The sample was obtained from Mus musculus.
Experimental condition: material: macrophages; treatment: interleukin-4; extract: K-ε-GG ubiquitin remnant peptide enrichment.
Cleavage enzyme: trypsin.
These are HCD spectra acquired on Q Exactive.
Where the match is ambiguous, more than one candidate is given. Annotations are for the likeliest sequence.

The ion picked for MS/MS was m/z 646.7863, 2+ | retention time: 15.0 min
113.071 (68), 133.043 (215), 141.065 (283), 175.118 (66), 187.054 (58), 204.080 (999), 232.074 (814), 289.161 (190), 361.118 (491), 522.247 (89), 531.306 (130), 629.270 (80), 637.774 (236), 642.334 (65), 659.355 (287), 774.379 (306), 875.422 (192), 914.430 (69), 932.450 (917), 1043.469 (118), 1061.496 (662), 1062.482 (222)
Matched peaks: {"a(1)": 133.043, "y(1)": 175.118, "a(2)": 204.080, "b(2)": 232.074, "y(2)": 289.161, "b(3)": 361.118, "y(8)-H2O²⁺": 522.247, "prec-H2O²⁺": 637.774, "y(4)-NH3": 642.334, "y(4)": 659.355, "y(5)": 774.379, "y(6)": 875.422, "y(7)-H2O": 914.430, "y(7)": 932.450, "y(8)": 1061.496}
Top candidate: C(cam)AEGTDQK(gg)NR
Match probability: 0.99
Modified residues: carbamidomethylation on C1 and a diglycine remnant of ubiquitin on K8
Error: +0.4 ppm
Matched intensity: 85%
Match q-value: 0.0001
Protein match: ArhGAP9 (Arhgap9, Q1HDU4)
Order taken from the database: C1-A2, Q7-K8